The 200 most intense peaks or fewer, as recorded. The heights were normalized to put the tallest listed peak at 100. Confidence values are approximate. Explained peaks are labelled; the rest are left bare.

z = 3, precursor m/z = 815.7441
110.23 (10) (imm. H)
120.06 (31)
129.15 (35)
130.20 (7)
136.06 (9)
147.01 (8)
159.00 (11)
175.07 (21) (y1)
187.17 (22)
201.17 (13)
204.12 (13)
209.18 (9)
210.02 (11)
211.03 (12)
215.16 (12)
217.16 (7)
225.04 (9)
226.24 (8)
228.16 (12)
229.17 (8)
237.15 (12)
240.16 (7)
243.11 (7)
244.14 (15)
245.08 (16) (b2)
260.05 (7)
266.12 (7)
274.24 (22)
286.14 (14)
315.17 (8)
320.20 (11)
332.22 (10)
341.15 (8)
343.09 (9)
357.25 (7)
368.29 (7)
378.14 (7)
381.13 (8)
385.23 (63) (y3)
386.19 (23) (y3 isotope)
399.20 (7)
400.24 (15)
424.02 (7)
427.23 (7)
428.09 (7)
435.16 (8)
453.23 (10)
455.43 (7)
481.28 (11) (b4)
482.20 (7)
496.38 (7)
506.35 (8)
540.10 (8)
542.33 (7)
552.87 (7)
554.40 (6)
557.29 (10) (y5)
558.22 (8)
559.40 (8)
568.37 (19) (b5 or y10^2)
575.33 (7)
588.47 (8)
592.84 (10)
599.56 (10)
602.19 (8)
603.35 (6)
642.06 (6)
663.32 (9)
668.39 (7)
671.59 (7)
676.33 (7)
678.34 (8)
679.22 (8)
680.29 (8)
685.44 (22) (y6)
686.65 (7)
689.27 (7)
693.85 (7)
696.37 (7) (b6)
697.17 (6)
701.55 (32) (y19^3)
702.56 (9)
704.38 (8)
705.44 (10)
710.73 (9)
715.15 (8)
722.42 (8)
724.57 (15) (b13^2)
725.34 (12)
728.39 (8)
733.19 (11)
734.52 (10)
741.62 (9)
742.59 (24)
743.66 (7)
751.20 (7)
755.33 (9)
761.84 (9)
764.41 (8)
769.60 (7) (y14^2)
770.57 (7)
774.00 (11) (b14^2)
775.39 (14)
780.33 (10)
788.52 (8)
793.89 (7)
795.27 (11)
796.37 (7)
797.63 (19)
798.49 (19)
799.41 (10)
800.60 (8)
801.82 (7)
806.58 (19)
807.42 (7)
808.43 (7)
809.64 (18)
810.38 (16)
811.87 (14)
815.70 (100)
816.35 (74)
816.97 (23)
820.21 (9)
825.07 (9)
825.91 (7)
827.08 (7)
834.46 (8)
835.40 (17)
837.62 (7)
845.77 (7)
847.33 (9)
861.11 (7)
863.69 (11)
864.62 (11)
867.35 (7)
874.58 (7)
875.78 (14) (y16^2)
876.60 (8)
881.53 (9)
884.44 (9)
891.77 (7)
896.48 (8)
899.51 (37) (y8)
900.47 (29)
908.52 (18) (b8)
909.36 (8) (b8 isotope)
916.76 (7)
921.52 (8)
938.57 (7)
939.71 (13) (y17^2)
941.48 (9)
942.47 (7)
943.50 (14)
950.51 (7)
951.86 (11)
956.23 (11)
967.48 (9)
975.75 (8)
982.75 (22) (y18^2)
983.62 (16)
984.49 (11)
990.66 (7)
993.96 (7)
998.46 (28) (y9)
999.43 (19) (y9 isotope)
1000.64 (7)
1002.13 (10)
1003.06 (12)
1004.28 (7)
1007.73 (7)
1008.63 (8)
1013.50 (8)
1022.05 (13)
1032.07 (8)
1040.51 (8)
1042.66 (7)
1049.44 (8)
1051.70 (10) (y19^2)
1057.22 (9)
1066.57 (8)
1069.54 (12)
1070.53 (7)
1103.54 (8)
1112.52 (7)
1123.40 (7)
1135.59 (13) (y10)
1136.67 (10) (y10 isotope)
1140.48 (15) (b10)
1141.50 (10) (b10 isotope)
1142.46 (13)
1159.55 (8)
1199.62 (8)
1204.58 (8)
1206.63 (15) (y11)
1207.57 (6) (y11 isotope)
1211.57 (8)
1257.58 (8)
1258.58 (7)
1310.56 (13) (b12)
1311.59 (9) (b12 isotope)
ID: EDVHSQVICEVAHVTLQGDPLR (confidence 99%)
Elemental formula: C104H169N31O35S | Calculated mass: 2444.2118 Da | Mass error: -0.5 ppm | Matched intensity: 23% | Backbone bonds with an ion: 15 of 21 | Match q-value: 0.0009 | Order not shown by the fragments: E1-D2, V7-I8, C9-E10, T15-L16, G18-D19, P20-L21

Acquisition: Taxonomy: Homo sapiens. Sample details: material: cerebrospinal fluid; clinical group: non-pregnant. For digestion, trypsin was used. The peptide ions were fragmented by HCD; the mass spectrometer was Orbitrap Fusion Lumos. The fragment scans are low resolution (about ±0.5 m/z).